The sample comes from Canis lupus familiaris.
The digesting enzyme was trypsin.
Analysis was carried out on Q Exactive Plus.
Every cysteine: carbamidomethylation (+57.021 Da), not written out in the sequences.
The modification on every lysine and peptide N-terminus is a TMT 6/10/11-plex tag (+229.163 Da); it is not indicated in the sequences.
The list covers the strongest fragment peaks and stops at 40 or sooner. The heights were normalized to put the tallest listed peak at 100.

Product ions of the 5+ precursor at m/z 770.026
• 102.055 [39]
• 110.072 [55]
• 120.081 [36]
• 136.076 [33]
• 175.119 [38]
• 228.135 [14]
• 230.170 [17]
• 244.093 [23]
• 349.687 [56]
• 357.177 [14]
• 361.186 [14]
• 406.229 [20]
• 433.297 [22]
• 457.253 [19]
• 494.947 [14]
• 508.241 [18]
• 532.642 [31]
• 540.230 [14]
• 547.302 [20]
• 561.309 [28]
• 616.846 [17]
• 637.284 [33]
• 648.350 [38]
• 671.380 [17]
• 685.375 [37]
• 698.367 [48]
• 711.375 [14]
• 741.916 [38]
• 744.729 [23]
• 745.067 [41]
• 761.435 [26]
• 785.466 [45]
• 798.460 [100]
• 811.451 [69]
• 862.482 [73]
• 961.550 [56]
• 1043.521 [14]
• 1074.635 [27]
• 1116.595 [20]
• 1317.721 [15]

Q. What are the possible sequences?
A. TTEHIPPQVHLLPPPSEELALNELVTLTCLVR (confidence 0.99)

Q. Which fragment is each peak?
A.
mz,ion
175.119,y1
547.302,y4
648.350,y5
761.435,y6
862.482,y7
961.550,y8
1074.635,y9
1317.721,y11
561.309,b3
698.367,b4
349.687,b4^2
811.451,b5
406.229,b5^2
616.846,b9^2
685.375,b10^2
457.253,b10^3
741.916,b11^2
494.947,b11^3
798.460,b12^2
532.642,b12^3
1116.595,b18^2
744.729,b18^3
228.135,int QV
244.093,int NE
357.177,int LNE
508.241,int PPPSE
540.230,int PPSEE
637.284,int PPPSEE
102.055,immonium E
110.072,immonium H
230.170,cleaved tag
745.067,b18^3 13C

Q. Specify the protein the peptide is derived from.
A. Ig-like domain-containing protein (A0A8C0Q611), residues 322 to 353 (other genes whose proteins hold it: 4).

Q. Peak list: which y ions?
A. y1, y4, y5, y6, y7, y8, y9 and y11.